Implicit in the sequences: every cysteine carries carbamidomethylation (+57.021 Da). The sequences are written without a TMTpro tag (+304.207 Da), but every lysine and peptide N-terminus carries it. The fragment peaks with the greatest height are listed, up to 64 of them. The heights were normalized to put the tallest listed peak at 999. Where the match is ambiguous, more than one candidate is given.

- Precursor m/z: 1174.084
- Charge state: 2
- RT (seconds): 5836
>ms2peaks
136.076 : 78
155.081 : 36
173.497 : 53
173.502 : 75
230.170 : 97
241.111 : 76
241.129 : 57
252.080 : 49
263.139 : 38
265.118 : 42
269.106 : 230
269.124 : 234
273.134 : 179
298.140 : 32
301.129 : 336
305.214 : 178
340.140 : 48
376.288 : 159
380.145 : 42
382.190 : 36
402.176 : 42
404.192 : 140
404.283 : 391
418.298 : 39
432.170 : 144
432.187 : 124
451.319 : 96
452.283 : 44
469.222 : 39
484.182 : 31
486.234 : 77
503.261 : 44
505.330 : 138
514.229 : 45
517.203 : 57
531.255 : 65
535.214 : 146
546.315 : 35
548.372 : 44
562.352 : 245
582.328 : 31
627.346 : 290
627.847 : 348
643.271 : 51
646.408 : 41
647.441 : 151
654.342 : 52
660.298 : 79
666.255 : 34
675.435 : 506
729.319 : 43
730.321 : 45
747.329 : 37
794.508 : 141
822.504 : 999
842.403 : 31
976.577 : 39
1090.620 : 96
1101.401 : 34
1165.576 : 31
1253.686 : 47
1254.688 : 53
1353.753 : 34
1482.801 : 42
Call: VTGLFPGNYVESIMHYTD (prob. 99%)
Chemical formula: C101[13C]7H160N22[15N]2O32S; Bond coverage: 10 of 17; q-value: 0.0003; Observed mass: 2346.153 Da; Order taken from the database: P6-G7, V10-I13, H15-D18
Identified fragments: 535.214 [y4] | 666.255 [y5] | 404.283 [b1] | 505.330 [b2] | 562.352 [b3] | 675.435 [b4] | 822.504 [b5] | 976.577 [b7] | 1090.620 [b8] | 1253.686 [b9] | 380.145 [y3-H2O] | 517.203 [y4-H2O] | 376.288 [a1] | 647.441 [a4] | 794.508 [a5] | 1165.576 [p-NH3 2+] | 155.081 [int(PG)] | 241.111 [int(MH-CO)] | 263.139 [int(YV)] | 265.118 [int(YT)] | 269.106 [int(MH)] | 269.124 [int(PGN)] | 273.134 [int(HY-CO)] | 301.129 [int(HY)] | 382.190 [int(IMH)] | 402.176 [int(HYT)] | 432.170 [int(MHY)] | 432.187 [int(PGNY)] | 469.222 [int(SIMH)] | 531.255 [int(PGNYV)] | 660.298 [int(PGNYVE)] | 136.076 [immonium Y] | 305.214 [tag ion] | 1254.688 [b9 iso1]

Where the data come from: The sample is from Rattus norvegicus. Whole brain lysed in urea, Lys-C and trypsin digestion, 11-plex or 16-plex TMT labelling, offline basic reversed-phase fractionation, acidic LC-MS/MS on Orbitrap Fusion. Recorded for this sample: material: whole brain. Digestion of the proteins employed trypsin. How were the spectra acquired? On Orbitrap Fusion, using HCD.